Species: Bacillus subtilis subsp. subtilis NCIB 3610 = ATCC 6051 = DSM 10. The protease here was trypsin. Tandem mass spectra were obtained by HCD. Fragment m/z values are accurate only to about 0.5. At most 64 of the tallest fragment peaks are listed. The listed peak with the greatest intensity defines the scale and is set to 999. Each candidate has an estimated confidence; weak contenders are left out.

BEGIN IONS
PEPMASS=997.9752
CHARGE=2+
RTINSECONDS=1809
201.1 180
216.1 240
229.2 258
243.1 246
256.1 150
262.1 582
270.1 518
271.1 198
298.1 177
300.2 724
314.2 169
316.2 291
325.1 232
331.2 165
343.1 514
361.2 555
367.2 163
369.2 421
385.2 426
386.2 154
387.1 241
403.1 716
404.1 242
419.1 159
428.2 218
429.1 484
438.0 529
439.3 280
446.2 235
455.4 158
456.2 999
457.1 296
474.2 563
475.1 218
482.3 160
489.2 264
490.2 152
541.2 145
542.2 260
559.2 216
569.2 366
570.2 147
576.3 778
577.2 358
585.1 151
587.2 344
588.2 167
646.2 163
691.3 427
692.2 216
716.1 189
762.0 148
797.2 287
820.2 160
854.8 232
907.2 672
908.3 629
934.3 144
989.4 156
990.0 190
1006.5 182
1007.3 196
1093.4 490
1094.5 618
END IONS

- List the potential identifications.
  SSIDALEGESVSEDSKVDK (firm)

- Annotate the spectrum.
  262.1 is y_2, 270.1 is b_3-H2O, 361.2 is y_3, 385.2 is b_4-H2O, 386.2 is b_4-H2O M+1, 403.1 is b_4, 404.1 is b_4 M+1, 446.2 is a_5, 456.2 is b_5-H2O, 457.1 is b_5-H2O M+1, 474.2 is b_5, 475.1 is b_5 M+1, 489.2 is y_4, 559.2 is a_6 or y_5-NH3, 569.2 is b_6-H2O, 570.2 is b_6-H2O M+1, 576.3 is y_5, 577.2 is y_5 M+1, 587.2 is b_6, 588.2 is b_6 M+1, 691.3 is y_6, 692.2 is y_6 M+1, 716.1 is b_7, 820.2 is y_7, 907.2 is y_8, 1006.5 is y_9, 1093.4 is y_10